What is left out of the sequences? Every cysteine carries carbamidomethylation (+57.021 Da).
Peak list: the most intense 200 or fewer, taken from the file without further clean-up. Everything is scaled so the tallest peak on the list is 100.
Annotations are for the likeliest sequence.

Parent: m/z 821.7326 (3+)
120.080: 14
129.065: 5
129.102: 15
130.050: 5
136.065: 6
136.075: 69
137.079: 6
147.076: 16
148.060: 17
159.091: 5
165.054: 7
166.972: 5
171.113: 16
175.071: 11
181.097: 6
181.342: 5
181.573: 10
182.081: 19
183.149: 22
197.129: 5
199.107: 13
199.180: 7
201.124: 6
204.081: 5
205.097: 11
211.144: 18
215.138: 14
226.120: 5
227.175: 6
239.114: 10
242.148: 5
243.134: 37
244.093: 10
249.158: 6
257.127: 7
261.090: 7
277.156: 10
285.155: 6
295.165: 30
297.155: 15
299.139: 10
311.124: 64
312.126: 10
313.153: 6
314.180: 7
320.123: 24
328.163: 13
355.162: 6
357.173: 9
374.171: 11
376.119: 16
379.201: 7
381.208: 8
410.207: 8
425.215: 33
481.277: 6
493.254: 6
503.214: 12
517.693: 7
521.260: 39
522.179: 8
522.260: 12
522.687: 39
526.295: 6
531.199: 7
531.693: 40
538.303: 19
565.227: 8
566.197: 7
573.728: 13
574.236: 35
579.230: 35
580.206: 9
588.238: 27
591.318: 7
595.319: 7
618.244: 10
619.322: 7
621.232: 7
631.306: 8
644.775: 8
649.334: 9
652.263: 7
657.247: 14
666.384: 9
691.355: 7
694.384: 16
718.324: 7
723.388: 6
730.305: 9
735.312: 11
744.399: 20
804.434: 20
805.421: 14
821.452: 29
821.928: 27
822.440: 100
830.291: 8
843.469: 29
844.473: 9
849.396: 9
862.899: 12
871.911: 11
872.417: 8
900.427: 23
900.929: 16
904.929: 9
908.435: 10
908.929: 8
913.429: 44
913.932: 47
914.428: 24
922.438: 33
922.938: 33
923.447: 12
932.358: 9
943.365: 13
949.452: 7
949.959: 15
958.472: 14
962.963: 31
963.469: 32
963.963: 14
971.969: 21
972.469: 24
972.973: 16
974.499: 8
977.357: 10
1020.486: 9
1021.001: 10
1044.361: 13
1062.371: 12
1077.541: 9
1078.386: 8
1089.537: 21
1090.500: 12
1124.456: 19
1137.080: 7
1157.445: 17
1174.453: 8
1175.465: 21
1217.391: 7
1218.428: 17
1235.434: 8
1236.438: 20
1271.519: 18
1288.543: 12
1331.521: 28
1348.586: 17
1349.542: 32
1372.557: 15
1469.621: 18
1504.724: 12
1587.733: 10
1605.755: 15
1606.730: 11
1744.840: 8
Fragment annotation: y1 = 148.06 | y2 = 311.12 | y4 = 521.26 | b8 = 744.40 | b9 = 843.47 | b10 = 974.50 | b11 = 1089.54 | b16 = 1504.72 | b17 = 1605.76 | b18^2 = 871.91 | b19^2 = 922.44 | b20^2 = 971.97 | b21^2 = 1020.49 | y1-H2O = 130.05 | b17-H2O = 1587.73 | b18-H2O^2 = 862.90 | b19-H2O^2 = 913.43 | b20-H2O^2 = 962.96 | Y immonium = 136.08 | Y immonium iso1 = 137.08 | y2 iso1 = 312.13 | y4 iso1 = 522.26 | b9 iso1 = 844.47 | b18^2 iso1 = 872.42 | b19-H2O^2 iso1 = 913.93 | b19-H2O^2 iso2 = 914.43 | b19^2 iso1 = 922.94 | b19^2 iso2 = 923.45 | b20-H2O^2 iso1 = 963.47 | b20-H2O^2 iso2 = 963.96 | b20^2 iso1 = 972.47 | b20^2 iso2 = 972.97
ID: ASGRTTGIVMDSGDGVTHTVPIYE (confident, 99%)
PTMs: none
Monoisotopic mass: 2462.1748 Da
Mass error: +0.5 ppm
Matched intensity: 30%
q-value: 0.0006
Precursor neutral mass: 2462.176 Da
Peptide ends: one end was not made by the enzyme

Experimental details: Species: Homo sapiens. Peptides were produced with chymotrypsin as the protease. MS/MS on Orbitrap Eclipse, fragmentation by HCD.